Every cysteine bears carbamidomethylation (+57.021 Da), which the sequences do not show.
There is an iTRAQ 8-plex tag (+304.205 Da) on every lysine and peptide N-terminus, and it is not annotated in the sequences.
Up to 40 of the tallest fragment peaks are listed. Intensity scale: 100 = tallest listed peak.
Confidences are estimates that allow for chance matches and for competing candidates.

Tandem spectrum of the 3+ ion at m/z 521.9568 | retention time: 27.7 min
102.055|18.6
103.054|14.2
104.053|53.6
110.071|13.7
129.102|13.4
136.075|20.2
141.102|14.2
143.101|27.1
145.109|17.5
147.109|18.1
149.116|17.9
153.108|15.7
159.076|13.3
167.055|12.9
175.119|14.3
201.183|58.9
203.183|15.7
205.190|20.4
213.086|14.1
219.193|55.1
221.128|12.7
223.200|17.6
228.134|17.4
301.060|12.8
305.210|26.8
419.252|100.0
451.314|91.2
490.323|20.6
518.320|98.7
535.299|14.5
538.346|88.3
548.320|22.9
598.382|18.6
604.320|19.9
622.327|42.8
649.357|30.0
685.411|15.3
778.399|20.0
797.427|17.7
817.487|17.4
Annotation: y1 at 451.314; y2 at 538.346; y3 at 685.411; b1 at 419.252; b2 at 518.320; b3 at 649.357; b4 at 778.399; a2 at 490.323; immonium E at 102.055; immonium M at 104.053; cleaved tag at 305.210
Likeliest peptide: NVMETFSK
Probability: 0.99
Lower-ranked matches: none in contention
Calculated monoisotopic mass: 1562.8588 Da | Error: -6.5 ppm | Bond coverage: 7 of 7 | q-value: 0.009 | Source protein: Caspase-3 (A0A1I9KXQ3) | Residues: 83-90 | Organism: Ctenopharyngodon idella | Measured neutral mass: 1562.849 Da

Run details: The proteins were cleaved with trypsin. Instrument used: Q Exactive.